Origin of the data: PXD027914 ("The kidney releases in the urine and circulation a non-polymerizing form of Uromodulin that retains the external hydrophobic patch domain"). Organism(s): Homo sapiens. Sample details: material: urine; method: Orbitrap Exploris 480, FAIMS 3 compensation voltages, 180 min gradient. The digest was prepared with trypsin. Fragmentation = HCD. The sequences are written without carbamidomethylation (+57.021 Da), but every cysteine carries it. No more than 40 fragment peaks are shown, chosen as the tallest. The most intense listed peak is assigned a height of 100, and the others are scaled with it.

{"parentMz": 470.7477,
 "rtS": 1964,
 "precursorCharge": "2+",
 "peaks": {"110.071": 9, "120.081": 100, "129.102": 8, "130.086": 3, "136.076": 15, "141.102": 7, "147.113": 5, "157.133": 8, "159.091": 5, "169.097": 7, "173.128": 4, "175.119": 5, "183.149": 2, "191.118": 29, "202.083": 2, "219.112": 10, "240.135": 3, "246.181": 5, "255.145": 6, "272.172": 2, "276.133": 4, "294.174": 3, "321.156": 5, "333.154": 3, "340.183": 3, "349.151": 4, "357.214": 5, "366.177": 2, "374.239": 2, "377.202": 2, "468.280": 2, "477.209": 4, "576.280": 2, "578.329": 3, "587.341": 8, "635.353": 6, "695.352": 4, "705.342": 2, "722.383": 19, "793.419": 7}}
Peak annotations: imm. F at 120.081 | y1-H2O at 129.102 | y1-NH3 at 130.086 | y1 at 147.113 | a2 at 191.118 | internal SGG at 202.083 | b2 at 219.112 | y2 at 246.181 | internal FQ at 276.133 | internal GFQ at 333.154 | internal SGGF at 349.151 | y3-NH3 at 357.214 | y3 at 374.239 | y5 at 578.329 | y6 at 635.353 | y7 at 722.383 | y8 at 793.419
Sequences that fit: {"FASGGFQVK": 0.99}
PTMs: none
Molecular formula: C44H65N11O12
Calculated monoisotopic mass: 939.4814 Da
Precursor error: -0.6 ppm
Matched intensity: 66%
Termini: one end was not made by the enzyme
Order taken from the database: G5-F6